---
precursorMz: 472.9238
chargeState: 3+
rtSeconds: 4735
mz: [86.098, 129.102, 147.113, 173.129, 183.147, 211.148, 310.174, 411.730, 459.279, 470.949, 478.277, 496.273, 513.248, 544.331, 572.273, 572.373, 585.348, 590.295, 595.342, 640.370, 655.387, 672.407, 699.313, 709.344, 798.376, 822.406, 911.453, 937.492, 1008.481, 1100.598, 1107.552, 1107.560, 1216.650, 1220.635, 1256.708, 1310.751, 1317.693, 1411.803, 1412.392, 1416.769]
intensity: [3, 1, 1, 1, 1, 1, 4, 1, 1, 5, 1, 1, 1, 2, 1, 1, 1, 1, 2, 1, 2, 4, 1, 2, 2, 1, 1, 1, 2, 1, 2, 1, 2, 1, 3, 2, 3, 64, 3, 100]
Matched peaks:
y1: 147.113
y2: 310.174
y4: 572.273
y5: 709.344
y6: 822.406
y8: 1008.481
y9: 1107.552
y10: 1220.635
y11: 1317.693
b6: 595.342
y1-H2O: 129.102
imm(L/I): 86.098
Proposed peptides: {"VPLVADIHFDYK": "probable, 90%"}
Formula: C68H101N15O18
Theoretical neutral mass: 1415.7449 Da
Bond coverage: 9 of 11
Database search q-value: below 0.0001
Source protein: 4-hydroxy-3-methylbut-2-en-1-yl diphosphate synthase (flavodoxin) (ispG, Q3K7B6)
Residues the ladder does not order: A5-D6, F9-D10

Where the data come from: Derived from Pseudomonas fluorescens. Sample details: material: cells; medium: BHI broth; time: 24 h growth; extract: whole-cell lysate, tryptic digest. Enzymatic digestion was performed using trypsin. The instrument used was TripleTOF 6600.